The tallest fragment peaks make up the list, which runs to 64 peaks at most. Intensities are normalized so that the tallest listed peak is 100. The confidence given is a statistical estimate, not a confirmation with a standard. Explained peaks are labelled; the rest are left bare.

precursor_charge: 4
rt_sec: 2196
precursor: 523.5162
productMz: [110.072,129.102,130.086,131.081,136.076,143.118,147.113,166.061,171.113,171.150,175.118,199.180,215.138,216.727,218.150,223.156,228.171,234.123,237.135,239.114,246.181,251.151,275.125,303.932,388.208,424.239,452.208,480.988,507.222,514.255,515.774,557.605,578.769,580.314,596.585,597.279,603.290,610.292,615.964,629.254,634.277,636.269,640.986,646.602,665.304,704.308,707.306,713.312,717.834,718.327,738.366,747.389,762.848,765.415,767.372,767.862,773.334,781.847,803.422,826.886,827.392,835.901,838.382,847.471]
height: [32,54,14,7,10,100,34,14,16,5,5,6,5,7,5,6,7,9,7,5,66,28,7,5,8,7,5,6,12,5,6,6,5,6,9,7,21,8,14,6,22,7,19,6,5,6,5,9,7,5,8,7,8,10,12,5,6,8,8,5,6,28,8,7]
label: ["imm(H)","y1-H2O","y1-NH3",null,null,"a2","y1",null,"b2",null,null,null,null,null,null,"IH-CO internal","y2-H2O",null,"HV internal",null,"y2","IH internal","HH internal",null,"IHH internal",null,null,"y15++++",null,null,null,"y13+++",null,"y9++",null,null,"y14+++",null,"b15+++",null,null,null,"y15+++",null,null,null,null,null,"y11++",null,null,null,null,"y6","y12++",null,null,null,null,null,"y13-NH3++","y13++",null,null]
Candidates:
* GIIHHVC[Carbamidomethyl]DEHKEFKDVK (0.99)
PTMs: carbamidomethylation on C7
Elemental formula: C92H143N27O27S
Mass error: -0.5 ppm
Stretches of unproven order: G1-I2, C7-D8, E9-K11, E12-D15

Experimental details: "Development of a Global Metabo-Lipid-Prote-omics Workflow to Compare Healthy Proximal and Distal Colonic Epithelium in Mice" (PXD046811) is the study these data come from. Sample: Mus musculus. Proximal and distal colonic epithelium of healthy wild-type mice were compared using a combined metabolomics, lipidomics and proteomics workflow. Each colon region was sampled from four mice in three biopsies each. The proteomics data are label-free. Experimental condition: genotype: wild type; health: healthy. enzyme=trypsin. Precursors were fragmented using HCD; instrument: Q Exactive HF-X.